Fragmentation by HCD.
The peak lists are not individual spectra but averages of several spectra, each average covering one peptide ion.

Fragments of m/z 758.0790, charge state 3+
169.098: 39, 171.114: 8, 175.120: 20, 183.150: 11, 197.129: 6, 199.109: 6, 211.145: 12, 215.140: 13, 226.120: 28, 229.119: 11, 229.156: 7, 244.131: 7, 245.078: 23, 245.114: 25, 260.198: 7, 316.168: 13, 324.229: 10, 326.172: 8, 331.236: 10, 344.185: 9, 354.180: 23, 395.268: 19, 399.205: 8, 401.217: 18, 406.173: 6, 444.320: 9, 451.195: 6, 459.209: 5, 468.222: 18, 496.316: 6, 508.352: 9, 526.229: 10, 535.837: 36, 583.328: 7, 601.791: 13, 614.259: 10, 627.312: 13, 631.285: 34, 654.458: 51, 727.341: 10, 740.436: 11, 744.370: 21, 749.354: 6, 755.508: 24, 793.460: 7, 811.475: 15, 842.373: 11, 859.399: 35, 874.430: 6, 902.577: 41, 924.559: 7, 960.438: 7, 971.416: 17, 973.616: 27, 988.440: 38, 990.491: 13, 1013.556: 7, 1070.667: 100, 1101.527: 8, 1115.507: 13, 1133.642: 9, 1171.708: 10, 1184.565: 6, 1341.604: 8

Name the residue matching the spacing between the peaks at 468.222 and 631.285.
Observed 163.063, residue mass 163.063, matched to tyrosine (Y).

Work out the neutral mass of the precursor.
2271.215 Da, which is the difference m/z − 1.00728 multiplied by 3.

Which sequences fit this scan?
* PQQNYLDELTPAFTPLLAIK, near certain, 99%

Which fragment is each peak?
260.20 [y2+ +IK] | 331.24 [y3+ +A] | 444.32 [y4+ +L] | 654.46 [y6+ +PL] | 755.51 [y7+ +T] | 902.58 [y8+ +F] | 973.62 [y9+ +A] | 1070.67 [y10+ +P] | 535.84 [y10++] | 1171.71 [y11+ +T] | 226.12 [b2+ +PQ] | 354.18 [b3+ +Q] | 468.22 [b4+ +N] | 631.29 [b5+ +Y] | 744.37 [b6+ +L] | 859.40 [b7+ +D] | 988.44 [b8+ +E] | 1101.53 [b9+ +L] | 451.20 [b4-NH3+] | 614.26 [b5-NH3+] | 727.34 [b6-NH3+] | 842.37 [b7-NH3+] | 971.42 [b8-NH3+] | 1184.57 [b10-H2O+] | 960.44 [a8+] | 169.10 [int. PA] | 171.11 [int. TP-CO] | 183.15 [int. PL-CO] | 197.13 [int. LT-H2O] | 199.11 [int. TP] | 211.15 [int. PL] | 215.14 [int. LT] | 229.12 [int. LD] | 245.08 [int. DE] | 316.17 [int. PAF] | 324.23 [int. PLL] | 326.17 [int. ELT-H2O] | 344.19 [int. ELT] | 395.27 [int. PLLA] | 406.17 [int. QNY] | 459.21 [int. DELT] | 508.35 [int. PLLAI]

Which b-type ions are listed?
b2, b3, b4, b5, b6, b7, b8 and b9.

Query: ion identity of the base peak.
m/z 1070.667 corresponds to y10+, i.e. the last 10 residues (PAFTPLLAIK), charge 1+.

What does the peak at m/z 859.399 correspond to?
m/z 859.399: b7+, the first 7 residues (PQQNYLD), charge 1+.

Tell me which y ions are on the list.
y2, y3, y4, y6, y7, y8, y9, y10 and y11.